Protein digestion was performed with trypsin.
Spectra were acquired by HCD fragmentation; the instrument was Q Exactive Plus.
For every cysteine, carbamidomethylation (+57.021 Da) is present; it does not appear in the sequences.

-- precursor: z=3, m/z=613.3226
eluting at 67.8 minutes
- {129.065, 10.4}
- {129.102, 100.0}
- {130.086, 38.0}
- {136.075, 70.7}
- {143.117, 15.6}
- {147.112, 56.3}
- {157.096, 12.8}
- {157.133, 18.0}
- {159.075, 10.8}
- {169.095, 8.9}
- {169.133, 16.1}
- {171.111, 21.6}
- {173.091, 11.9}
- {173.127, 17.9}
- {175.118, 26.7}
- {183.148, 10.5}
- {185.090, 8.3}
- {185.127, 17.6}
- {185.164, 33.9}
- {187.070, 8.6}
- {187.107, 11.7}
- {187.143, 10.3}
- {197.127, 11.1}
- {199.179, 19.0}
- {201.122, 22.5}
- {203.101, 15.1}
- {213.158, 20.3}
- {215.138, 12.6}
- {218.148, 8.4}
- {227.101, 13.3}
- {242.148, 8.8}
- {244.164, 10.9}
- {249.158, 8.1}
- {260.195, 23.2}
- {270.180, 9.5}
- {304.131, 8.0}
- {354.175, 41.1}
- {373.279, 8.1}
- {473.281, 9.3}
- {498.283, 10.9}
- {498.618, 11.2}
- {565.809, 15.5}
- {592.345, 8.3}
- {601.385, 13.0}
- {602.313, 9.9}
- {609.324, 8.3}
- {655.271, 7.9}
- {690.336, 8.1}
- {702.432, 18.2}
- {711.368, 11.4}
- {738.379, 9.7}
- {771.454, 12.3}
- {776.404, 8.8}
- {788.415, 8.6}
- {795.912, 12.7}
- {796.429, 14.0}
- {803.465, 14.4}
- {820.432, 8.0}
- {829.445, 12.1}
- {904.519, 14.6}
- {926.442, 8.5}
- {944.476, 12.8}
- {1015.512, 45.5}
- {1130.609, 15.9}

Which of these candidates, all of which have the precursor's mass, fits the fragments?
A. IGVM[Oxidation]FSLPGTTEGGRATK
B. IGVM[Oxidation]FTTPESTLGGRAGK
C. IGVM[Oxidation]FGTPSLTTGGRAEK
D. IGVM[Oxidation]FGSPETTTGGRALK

D, namely IGVM[Oxidation]FGSPETTTGGRALK. The b and y ion matches total 5 for A, 4 for B, 5 for C and 10 for D.

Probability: 0.99
Marked peaks:
mz,ion
129.10,y1-H2O
130.09,y1-NH3
143.12,a2
147.11,y1
171.11,b2
260.20,y2
270.18,b3
304.13,int GVM[Oxidation]
565.81,y11(2+)
609.32,y12(2+)
711.37,y14(2+)
803.47,y8
904.52,y9
1130.61,y11